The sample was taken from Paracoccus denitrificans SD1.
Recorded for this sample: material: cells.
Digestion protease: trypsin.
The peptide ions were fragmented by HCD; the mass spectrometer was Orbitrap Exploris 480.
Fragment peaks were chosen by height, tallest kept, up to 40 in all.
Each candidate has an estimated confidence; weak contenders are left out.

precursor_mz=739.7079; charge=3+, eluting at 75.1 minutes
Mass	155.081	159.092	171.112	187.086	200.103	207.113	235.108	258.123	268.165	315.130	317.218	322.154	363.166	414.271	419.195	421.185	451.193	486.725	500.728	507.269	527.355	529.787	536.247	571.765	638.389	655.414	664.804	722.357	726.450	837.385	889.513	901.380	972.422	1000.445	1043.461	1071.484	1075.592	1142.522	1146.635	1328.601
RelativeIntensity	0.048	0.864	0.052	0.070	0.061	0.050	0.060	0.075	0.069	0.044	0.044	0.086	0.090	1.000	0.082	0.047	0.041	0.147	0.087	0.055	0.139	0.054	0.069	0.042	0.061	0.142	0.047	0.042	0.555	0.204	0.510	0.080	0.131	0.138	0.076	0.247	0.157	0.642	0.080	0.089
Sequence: VAAQHSQDYAAWYAQIPGLK
Match confidence: high, 99%
Modified residues: none
Monoisotopic mass: 2216.1015 Da
Mass error: +0.2 ppm
Matched intensity: 90%
Backbone bonds with an ion: 13 of 19
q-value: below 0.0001
Observed mass: 2216.102 Da
Order not shown by the fragments: V1-A2, A3-H5, S6-Q7, G18-K20
Peak identities:
317.218 → y3+
414.271 → y4+
527.355 → y5+
655.414 → y6+
726.450 → y7+
889.513 → y8+
1075.592 → y9+
1146.635 → y10+
171.112 → b2+
507.269 → b5+
722.357 → b7+
837.385 → b8+
419.195 → b8++
1000.445 → b9+
500.728 → b9++
1071.484 → b10+
536.247 → b10++
1142.522 → b11+
571.765 → b11++
1328.601 → b12+
664.804 → b12++
638.389 → y6-NH3+
529.787 → y9-NH3++
155.081 → internal PG
200.103 → internal AQ
207.113 → internal YA-CO
235.108 → internal YA
258.123 → internal AW
268.165 → internal IPG
363.166 → internal YAQ
421.185 → internal AWY
159.092 → immonium W